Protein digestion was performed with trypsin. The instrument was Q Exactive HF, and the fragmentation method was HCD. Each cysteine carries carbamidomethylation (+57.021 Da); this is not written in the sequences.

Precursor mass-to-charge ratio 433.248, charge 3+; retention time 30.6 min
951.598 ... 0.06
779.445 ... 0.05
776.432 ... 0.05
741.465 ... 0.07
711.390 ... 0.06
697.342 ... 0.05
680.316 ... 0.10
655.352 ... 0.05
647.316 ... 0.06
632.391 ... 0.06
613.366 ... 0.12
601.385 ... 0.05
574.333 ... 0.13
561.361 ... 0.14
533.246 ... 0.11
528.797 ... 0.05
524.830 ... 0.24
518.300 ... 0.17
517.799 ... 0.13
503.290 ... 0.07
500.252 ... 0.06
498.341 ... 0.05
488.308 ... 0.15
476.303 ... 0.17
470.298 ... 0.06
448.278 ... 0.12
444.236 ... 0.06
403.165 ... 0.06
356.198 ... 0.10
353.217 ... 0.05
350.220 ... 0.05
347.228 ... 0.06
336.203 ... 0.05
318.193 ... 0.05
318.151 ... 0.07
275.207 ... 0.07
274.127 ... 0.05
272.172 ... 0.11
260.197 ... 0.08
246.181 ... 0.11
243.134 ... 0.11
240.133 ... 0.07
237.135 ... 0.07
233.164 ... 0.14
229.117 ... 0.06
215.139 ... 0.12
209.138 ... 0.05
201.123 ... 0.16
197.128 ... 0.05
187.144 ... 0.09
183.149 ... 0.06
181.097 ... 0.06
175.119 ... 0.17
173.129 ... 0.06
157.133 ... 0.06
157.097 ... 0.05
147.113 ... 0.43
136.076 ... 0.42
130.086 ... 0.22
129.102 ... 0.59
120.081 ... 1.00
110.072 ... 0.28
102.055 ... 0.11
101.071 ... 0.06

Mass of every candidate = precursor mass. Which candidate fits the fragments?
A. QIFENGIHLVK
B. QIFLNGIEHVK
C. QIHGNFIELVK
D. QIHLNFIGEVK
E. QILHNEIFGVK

Answer: C
A count of matched b and y ions gives 3 for A, 3 for B, 5 for C, 3 for D and 3 for E.

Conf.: near certain, 99%
Fragment annotation: 101.071 = a_1, 102.055 = immonium E, 110.072 = immonium H, 120.081 = immonium F, 129.102 = y_1-H2O, 130.086 = y_1-NH3, 147.113 = y_1, 246.181 = y_2, 470.298 = y_4-H2O, 488.308 = y_4, 503.290 = internal-FIEL, 528.797 = y_9 2+, 533.246 = b_5-NH3, 680.316 = b_6-NH3, 697.342 = b_6